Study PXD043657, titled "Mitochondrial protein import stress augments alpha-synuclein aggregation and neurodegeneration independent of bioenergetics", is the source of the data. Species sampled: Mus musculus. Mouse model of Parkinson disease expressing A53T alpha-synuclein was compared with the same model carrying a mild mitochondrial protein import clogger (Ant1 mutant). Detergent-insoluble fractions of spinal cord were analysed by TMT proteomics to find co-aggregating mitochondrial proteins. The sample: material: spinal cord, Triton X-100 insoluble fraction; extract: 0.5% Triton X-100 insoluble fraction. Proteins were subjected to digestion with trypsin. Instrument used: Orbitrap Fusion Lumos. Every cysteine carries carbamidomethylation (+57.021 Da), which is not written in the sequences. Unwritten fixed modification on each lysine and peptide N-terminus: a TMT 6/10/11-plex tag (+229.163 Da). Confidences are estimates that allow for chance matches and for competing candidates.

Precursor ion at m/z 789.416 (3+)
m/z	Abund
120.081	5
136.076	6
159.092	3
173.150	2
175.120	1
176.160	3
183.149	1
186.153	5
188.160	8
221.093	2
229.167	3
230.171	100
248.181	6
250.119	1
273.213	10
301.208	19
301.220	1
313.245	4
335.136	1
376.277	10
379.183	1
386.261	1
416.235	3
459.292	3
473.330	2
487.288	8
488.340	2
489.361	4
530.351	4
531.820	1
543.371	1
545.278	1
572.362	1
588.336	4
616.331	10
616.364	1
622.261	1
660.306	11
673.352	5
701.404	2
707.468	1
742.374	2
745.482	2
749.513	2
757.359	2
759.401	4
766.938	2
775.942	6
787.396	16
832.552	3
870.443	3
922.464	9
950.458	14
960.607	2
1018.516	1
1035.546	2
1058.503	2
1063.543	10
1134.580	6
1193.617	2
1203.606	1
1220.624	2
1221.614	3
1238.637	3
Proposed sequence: ADEDPIMGFHQM(+15.99)FLLK
Conf.: 0.95
Matched intensity: 49%
Cleavages seen: 10 of 15
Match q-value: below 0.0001
Neutral mass: 2365.226 Da
Order taken from the database: M7-G8, F9-M12, F13-L14
What each peak is: 120.081 (immonium F), 230.171 (whole tag), 273.213 (a1), 301.208 (b1), 376.277 (y1), 416.235 (b2), 489.361 (y2), 545.278 (b3), 660.306 (b4), 749.513 (y4), 757.359 (b5), 832.552 (y5-CH4SO), 870.443 (b6), 960.607 (y6-CH4SO), 1058.503 (b8)